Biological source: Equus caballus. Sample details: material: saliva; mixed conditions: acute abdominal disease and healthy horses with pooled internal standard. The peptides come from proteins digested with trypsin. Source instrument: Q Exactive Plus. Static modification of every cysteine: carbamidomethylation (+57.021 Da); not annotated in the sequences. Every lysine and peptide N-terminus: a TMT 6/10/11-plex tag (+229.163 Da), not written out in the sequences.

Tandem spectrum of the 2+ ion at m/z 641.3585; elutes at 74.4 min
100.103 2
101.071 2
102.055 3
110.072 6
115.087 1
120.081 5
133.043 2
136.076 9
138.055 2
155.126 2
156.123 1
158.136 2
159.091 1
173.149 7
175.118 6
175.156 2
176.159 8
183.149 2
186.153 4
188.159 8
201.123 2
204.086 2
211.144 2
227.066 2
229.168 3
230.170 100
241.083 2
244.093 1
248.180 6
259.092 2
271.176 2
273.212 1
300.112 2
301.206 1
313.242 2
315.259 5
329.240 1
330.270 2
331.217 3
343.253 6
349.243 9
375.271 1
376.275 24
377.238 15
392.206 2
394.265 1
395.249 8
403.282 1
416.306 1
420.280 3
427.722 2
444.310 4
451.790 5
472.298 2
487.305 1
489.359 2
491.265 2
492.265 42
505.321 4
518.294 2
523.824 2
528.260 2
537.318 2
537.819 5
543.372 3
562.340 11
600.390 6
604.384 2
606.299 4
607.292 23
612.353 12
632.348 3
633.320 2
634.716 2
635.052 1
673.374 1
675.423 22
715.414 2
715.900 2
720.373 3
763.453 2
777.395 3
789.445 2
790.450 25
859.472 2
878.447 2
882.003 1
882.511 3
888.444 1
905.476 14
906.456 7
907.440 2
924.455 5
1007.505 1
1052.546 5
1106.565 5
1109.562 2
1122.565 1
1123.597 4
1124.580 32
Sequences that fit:
1. FN[Deamidated]DLGEK: very high, 99%
Modifications: deamidation on N2 | Chemical formula: C52[13C]8H94N10[15N]2O18 | Error: +0.5 ppm | Cleavages seen: 6 of 6 | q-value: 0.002 | Source protein: Albumin (ALB, P35747) | Protein's organism: Equus caballus | Observed mass: 1280.702 Da
Peak assignments:
  230.170 tag ion
  492.265 b2
  790.450 y5
  376.275 y1
  607.292 b3
  675.423 y4
  377.238 b1
  905.476 y6
  562.340 y3
  349.243 a1
  120.081 F immonium
  505.321 y2
  720.373 b4
  632.348 parent-H2O++
  777.395 b5
  102.055 E immonium
  487.305 y2-H2O